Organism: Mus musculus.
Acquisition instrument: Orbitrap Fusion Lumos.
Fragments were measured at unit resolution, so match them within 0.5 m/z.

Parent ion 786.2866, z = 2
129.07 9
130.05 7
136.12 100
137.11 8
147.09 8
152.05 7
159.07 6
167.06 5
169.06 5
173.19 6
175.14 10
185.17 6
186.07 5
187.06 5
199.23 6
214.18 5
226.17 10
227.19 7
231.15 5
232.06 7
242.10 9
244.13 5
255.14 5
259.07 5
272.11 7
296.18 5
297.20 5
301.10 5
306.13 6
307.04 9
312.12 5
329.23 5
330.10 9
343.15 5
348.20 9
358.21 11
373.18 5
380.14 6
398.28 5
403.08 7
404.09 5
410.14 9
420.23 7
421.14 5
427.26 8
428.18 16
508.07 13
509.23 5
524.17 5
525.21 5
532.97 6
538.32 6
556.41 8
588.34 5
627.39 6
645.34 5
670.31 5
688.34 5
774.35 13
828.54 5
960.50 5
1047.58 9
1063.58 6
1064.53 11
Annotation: [(147.09, "y(1)+ +K"), (358.21, "y(4)+ +PGG"), (525.21, "y(5)+ +S[+79.9663]"), (1047.58, "b(10)+"), (129.07, "y(1)-H2O+"), (244.13, "y(3)-NH3+"), (427.26, "y(5)-H3PO4+"), (508.07, "y(5)-NH3+"), (556.41, "y(6)-H3PO4+"), (627.39, "y(7)-H3PO4+"), (774.35, "y(8)-H3PO4+"), (960.50, "y(10)-H3PO4+"), (185.17, "b(2)-H2O+"), (242.10, "b(3)-H2O+"), (329.23, "b(4)-H2O+"), (330.10, "b(4)-NH3+"), (175.14, "a(2)+"), (232.06, "a(3)+"), (509.23, "y(5)-NH3+ 13C")]
Shortlist:
  DSGSS[+79.9663]SVFAES[+79.9663]PGGK | possible, 60%
  DS[+79.9663]GSSSVFAES[+79.9663]PGGK | unlikely, 15%
  DSGSSS[+79.9663]VFAES[+79.9663]PGGK | unlikely, 15%
Too few site-determining ions to place the modification firmly.
Precursor neutral mass: 1570.559 Da